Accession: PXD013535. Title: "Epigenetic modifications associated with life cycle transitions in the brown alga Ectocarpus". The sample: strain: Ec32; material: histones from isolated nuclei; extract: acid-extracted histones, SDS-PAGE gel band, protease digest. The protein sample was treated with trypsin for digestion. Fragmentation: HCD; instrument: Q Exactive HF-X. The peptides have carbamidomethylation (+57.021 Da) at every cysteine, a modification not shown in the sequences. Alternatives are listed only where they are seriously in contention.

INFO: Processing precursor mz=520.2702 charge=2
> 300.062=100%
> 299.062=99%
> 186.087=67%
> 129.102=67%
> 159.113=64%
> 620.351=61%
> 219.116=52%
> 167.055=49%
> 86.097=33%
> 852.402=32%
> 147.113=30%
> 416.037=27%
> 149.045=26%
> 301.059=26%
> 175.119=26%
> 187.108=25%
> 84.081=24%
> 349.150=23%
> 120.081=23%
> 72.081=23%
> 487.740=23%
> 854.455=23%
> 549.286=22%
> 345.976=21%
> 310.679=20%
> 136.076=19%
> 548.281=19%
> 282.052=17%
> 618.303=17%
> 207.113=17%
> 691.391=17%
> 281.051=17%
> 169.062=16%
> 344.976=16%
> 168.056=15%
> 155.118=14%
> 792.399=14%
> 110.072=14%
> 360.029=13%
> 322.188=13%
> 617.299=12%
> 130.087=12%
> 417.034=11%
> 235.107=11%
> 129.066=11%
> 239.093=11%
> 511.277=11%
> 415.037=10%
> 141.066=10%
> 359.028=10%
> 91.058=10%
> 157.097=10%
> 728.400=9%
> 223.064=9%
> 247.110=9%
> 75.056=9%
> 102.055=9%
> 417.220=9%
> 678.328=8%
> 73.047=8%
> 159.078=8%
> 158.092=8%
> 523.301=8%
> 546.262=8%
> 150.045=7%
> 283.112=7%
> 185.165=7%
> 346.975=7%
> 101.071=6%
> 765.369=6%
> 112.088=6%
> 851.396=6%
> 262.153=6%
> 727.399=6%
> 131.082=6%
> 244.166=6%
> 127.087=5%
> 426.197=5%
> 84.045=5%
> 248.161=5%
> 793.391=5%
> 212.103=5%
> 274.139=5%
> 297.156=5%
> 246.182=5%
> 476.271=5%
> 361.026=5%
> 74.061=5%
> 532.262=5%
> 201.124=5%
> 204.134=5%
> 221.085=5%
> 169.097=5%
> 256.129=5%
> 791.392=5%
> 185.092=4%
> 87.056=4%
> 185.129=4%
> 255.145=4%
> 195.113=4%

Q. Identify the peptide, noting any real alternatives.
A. GQYAPPPGPR
Confidence: 0.99
Lower-ranked matches: n/a

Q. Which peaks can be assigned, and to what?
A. imm(Q-NH3) at 84.045; imm(Q) at 101.071; imm(R-NH3) at 112.088; imm(Y) at 136.076; a2 at 158.092; b2-NH3 at 169.062; y1 at 175.119; b2 at 186.087; y2-NH3 at 255.145; y5 2+ at 262.153; y6 2+ at 310.679; b3 at 349.150; y5 at 523.301; y6 at 620.351; y7 at 691.391; y8 at 854.455

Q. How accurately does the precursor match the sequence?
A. From the calculated m/z, 520.2696, an error of +1.1 ppm follows.

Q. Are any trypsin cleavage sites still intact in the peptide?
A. Zero.

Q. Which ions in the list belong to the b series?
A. b2 and b3.

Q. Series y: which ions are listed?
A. y1, y5, y6, y7 and y8.